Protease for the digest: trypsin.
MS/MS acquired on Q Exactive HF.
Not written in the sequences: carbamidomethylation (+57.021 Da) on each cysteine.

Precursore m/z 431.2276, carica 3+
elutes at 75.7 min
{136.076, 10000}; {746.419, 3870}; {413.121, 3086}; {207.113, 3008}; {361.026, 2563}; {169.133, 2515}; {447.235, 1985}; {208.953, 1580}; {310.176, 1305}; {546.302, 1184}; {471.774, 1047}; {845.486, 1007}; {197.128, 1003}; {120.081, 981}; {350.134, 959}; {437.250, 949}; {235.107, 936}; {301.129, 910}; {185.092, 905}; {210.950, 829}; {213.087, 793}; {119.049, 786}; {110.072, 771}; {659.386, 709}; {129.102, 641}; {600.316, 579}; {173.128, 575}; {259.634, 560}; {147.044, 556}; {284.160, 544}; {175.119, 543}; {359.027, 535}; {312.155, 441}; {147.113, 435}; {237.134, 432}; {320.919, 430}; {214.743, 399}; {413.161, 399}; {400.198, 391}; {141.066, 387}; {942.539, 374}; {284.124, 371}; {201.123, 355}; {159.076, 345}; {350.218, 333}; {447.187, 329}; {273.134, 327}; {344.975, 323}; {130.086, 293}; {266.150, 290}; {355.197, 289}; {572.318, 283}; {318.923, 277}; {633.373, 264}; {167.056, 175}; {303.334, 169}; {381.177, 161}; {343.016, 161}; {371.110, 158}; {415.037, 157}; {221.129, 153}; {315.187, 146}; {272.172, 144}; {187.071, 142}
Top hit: YADPVSLVHYK - secure, 99%
Chemical formula: C61H90N14O17 | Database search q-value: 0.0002 | Precursor neutral mass: 1290.661 Da
Marked peaks:
ion	m/z
imm(H)	110.072
y1-H2O	129.102
y1-NH3	130.086
imm(Y)	136.076
y1	147.113
AD-CO internal	159.076
PV-CO internal	169.133
SL-CO internal	173.128
DP-CO internal	185.092
AD internal	187.071
PV internal	197.128
SL internal	201.123
a2	207.113
DP internal	213.087
b2	235.107
VH internal	237.134
PVS-H2O internal	266.150
HY-CO internal	273.134
ADP internal	284.124
PVS internal	284.160
HY internal	301.129
y2	310.176
DPV internal	312.155
b3	350.134
LVH internal	350.218
VHY internal	400.198
SLVH internal	437.250
b4	447.187
y3	447.235
y8²⁺	471.774
y4	546.302
PVSLVH internal	633.373
y5	659.386
y6	746.419
y7	845.486
y8	942.539